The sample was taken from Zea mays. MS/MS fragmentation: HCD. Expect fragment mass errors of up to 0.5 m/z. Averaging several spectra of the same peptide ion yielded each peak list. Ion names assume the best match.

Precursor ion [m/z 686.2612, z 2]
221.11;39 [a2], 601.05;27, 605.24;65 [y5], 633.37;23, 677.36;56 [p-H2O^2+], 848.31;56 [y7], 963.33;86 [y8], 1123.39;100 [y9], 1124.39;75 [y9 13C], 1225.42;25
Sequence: M[Oxidation]TC[Carbamidomethyl]DENSVDER
Estimated probability: 0.90
Other possibilities: none
Molecular formula: C50H82N16O25S2
Calculated monoisotopic mass: 1370.5078 Da
Share of listed intensity explained: 86%
Bond coverage: 4 of 10
Order taken from the database: M1-T2, E5-N6, S7-R11